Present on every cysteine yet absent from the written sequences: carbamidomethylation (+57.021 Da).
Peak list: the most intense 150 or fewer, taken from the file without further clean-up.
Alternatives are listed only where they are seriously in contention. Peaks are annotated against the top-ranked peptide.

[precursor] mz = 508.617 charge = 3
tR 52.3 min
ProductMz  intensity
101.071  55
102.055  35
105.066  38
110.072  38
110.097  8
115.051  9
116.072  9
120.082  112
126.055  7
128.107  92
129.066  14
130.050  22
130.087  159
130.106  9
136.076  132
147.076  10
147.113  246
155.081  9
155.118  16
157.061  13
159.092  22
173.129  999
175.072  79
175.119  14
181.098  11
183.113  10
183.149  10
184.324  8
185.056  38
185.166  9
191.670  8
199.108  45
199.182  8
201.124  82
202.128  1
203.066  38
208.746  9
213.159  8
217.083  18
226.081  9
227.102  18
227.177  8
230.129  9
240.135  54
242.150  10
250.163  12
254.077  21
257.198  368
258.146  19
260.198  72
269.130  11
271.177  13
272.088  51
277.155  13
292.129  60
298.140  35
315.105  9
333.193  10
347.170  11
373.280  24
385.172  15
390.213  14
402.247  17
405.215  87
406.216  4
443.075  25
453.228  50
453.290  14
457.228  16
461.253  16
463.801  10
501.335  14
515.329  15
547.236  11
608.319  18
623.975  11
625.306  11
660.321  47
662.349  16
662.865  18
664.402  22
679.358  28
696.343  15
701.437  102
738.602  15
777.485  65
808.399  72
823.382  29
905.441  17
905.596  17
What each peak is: a2 at 173.129, y1 at 147.113, y1-NH3 at 130.087, imm. Y at 136.076, internal-LYQ at 405.215, b2 at 201.124, internal-SS at 175.072, y2 at 260.198, y6 at 777.485, internal-YQ at 292.129, imm. Q at 101.071, internal-EK-H2O at 240.135, internal-DS-H2O at 185.056, internal-DS at 203.066, imm. E at 102.055, b3-H2O at 298.140, y3 at 373.280, y5 at 664.402, internal-EK at 258.146, internal-SE at 217.083, y7 at 905.596, y11++ at 662.349, b4-H2O at 385.172, y4 at 501.335, y7++ at 453.290, internal-LY at 277.155, internal-SS-H2O at 157.061, internal-QL at 242.150, internal-SS-CO at 147.076, b2-H2O at 183.113, internal-LL at 227.177, internal-LL-CO at 199.182, internal-LYQ M+1 at 406.216, b2 M+1 at 202.128
Best hit: SIDSSEKLYQLLK
Posterior probability: 0.99
Elemental formula: C68H114N16O23
Calculated mass: 1522.8243 Da
Explained intensity: 60%
Bonds covered: 8 of 12
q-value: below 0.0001
Source protein: ABC transporter, solute-binding protein (FUT82_03370, A0A0B7GUR3)
Residues: 213-225
Precursor neutral mass: 1522.829 Da

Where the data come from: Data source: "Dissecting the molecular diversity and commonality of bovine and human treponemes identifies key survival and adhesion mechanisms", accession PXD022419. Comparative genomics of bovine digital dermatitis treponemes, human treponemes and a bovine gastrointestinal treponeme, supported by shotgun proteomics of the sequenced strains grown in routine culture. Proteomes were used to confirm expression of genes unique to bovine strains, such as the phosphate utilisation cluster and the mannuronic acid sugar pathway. Recorded for this sample: material: cell pellet. Peptides were produced with trypsin as the protease. Measurements were performed with Q Exactive as the instrument.